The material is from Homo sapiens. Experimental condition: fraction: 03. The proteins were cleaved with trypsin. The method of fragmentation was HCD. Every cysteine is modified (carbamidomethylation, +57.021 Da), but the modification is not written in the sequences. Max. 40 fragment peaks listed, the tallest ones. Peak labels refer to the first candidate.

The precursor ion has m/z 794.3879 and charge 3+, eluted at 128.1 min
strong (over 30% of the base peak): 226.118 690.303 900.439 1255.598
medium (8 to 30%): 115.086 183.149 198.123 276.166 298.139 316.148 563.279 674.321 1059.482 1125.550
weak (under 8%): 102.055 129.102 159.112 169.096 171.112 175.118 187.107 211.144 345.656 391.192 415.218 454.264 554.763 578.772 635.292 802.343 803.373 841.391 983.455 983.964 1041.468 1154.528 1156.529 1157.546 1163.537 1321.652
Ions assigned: 175.12 -> y1, 276.17 -> y2, 391.19 -> y3, 690.30 -> y6, 345.66 -> y6^2+, 900.44 -> y8, 1125.55 -> y10, 563.28 -> y10^2+, 187.11 -> b2, 316.15 -> b3, 415.22 -> b4, 802.34 -> b7, 1059.48 -> b9, 1156.53 -> b10, 578.77 -> b10^2+, 1255.60 -> b11, 554.76 -> y10-NH3^2+, 169.10 -> b2-H2O, 298.14 -> b3-H2O, 1041.47 -> b9-H2O, 159.11 -> a2, 183.15 -> internal PL-CO, 198.12 -> internal PQ-CO, 211.14 -> internal PL, 226.12 -> internal PQ, 454.26 -> internal KEPV, 102.06 -> immonium E
Match: VSEVEEEKEPVPQPLPSDDTR with an M+1 precursor
Conf.: probable, 90%
Chemical formula: C101H162N26O40
Monoisotopic mass: 2379.1442 Da
Bond coverage: 12 of 20
Source protein: U4/U6.U5 tri-snRNP-associated protein 1 (SART1, O43290)
Protein positions: 447-467
Measured neutral mass: 2380.142 Da (M+1 peak)